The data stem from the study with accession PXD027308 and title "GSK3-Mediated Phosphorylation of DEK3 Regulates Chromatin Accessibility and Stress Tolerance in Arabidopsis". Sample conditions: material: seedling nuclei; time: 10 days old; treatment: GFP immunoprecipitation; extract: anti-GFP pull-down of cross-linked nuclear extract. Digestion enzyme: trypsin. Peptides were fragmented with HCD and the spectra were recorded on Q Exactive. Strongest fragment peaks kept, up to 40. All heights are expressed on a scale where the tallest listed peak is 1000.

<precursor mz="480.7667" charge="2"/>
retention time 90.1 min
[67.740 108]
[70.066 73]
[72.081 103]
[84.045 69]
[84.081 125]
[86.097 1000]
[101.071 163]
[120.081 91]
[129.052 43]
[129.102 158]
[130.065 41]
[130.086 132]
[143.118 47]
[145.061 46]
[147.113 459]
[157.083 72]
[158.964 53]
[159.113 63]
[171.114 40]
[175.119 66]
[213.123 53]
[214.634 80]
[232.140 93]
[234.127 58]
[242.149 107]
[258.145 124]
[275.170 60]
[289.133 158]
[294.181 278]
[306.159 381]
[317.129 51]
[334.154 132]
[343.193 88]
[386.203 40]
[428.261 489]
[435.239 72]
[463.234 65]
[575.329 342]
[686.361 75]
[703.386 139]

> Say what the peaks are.
immonium L/I 86.097
y4 428.261
y5 575.329
immonium Q 101.071
y6 703.386
b3 258.145
int. LQ 242.149
immonium V 72.081
y2 232.140
immonium F 120.081
y4²⁺ 214.634
y6-NH3 686.361
immonium P 70.066
immonium Q-NH3 84.045
y1 175.119
int. GL-CO 143.118
b2 145.061
b4 386.203
int. GL 171.114

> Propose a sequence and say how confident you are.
{"SGLQFPVGR": "99%"}